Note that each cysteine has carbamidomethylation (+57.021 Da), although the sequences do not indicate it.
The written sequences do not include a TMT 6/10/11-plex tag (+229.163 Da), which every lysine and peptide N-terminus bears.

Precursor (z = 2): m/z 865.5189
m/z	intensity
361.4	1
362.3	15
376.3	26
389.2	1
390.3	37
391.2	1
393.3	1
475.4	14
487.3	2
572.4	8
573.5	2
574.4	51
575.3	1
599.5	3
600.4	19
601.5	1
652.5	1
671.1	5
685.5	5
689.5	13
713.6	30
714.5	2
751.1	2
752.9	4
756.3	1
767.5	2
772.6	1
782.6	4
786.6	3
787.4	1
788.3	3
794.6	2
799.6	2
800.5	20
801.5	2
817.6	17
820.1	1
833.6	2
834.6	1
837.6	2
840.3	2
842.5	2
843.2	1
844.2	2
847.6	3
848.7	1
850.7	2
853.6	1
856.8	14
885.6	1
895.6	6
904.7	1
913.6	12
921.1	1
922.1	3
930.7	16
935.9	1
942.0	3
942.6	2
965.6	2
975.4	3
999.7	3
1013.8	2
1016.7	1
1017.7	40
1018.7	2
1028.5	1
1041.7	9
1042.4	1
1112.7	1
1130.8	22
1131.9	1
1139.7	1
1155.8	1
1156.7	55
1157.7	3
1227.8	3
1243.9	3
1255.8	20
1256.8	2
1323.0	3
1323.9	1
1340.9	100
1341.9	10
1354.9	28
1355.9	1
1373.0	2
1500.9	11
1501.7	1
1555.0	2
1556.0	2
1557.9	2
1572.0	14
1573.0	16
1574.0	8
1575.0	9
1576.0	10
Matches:
1. CPILSLQDVVK	99%
Modifications: only the fixed ones
Chemical formula: C72[13C]8H138N16[15N]2O21S
Precursor error: +1.1 ppm
Share of listed intensity explained: 80%
Protein match: Nucleolar protein 14 (NOP14, P78316)
Residues: 580-590
Neutral mass: 1729.023 Da
Stretches of unproven order: none
Fragment annotation:
362.3: a_1
376.3: y_1
390.3: b_1
391.2: b_1+i
475.4: y_2
572.4: a_3
574.4: y_3
575.3: y_3+i
600.4: b_3
601.5: b_3+i
671.1: y_10²⁺
685.5: a_4
689.5: y_4
713.6: b_4
714.5: b_4+i
782.6: b_5-H2O
800.5: b_5
801.5: b_5+i
817.6: y_5
856.8: precursor-H2O²⁺
895.6: b_6-H2O
913.6: b_6
930.7: y_6
999.7: y_7-H2O
1017.7: y_7
1018.7: y_7+i
1041.7: b_7
1130.8: y_8
1131.9: y_8+i
1156.7: b_8
1157.7: b_8+i
1227.8: a_9
1243.9: y_9
1255.8: b_9
1256.8: b_9+i
1323.0: y_10-H2O
1340.9: y_10
1341.9: y_10+i
1354.9: b_10
1355.9: b_10+i

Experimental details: organism=Homo sapiens. Cleaved with trypsin. Data were collected with CID fragmentation on Orbitrap Fusion Lumos. Low-resolution MS/MS; allow 0.5 m/z on fragment masses.